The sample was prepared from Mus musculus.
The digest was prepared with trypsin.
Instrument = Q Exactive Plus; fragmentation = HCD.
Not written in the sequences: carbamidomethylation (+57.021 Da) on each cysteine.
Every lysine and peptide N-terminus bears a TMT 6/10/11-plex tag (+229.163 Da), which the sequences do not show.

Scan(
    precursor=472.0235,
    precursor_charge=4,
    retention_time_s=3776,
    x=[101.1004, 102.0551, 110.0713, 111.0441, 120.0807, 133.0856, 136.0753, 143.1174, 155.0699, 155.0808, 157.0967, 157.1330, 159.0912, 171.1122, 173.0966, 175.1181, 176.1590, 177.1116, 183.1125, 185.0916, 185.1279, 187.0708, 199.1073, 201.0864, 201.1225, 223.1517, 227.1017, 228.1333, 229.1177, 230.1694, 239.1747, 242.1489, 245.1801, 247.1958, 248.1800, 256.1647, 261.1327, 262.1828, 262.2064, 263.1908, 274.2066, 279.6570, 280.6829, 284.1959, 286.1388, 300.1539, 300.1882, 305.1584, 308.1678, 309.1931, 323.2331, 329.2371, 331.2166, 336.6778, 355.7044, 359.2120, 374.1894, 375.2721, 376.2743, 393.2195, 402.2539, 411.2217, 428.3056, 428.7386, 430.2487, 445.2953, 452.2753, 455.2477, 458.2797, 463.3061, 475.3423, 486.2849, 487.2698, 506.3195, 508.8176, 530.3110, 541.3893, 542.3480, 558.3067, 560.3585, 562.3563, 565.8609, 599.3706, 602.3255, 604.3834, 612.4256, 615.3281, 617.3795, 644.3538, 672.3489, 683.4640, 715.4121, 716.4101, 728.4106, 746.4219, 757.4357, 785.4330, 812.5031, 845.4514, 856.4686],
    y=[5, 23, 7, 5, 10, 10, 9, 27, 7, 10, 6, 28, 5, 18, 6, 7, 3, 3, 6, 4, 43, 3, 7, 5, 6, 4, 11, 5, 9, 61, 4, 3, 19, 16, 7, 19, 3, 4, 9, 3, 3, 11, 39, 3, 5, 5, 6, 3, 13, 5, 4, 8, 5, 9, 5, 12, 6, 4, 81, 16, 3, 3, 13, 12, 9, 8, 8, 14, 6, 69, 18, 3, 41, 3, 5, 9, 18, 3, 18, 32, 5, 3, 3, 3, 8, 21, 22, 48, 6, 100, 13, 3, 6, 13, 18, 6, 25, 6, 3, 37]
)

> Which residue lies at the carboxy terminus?
Lysine (K).

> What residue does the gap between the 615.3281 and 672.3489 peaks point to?
The separation is 57.0208, consistent with glycine (G) at residue mass 57.0215.

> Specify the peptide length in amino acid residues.
16 residues long.

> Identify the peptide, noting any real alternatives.
EAGAGGLAIAVEGPSK
Confidence in the match: 0.99
Alternatives: none close

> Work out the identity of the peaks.
y1: 376.2743
y2: 463.3061
y3: 560.3585
y3^2+: 280.6829
y4: 617.3795
y4^2+: 309.1931
y5: 746.4219
b1: 359.2120
b2: 430.2487
b3: 487.2698
b4: 558.3067
b5: 615.3281
b6: 672.3489
b7: 785.4330
b8: 856.4686
y2-H2O: 445.2953
y2-H2O^2+: 223.1517
y3-H2O: 542.3480
y4-H2O: 599.3706
y4-H2O^2+: 300.1882
a1: 331.2166
a2: 402.2539
a4: 530.3110
a6: 644.3538
a7: 757.4357
int GL-CO: 143.1174
int GP: 155.0808
int PS-CO: 157.0967
int LA-CO: 157.1330
int GL: 171.1122
int PS: 185.0916
int LA: 185.1279
int EG: 187.0708
int VE-CO: 201.1225
int GGL: 228.1333
int VE: 229.1177
int GLA: 242.1489
int AIA: 256.1647
int IAV: 284.1959
int VEG: 286.1388
int AVE: 300.1539
E immonium: 102.0551
tag ion: 230.1694

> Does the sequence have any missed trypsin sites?
No missed cleavages.

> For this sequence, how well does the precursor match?
The m/z calculates to 472.0253, so the error is -3.9 ppm.

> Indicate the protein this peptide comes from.
Filamin-A (Flna, Q8BTM8), residues 2265 to 2280.

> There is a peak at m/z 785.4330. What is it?
Peak at m/z 785.4330, assigned b7: the first 7 residues (EAGAGGL), charge 1+.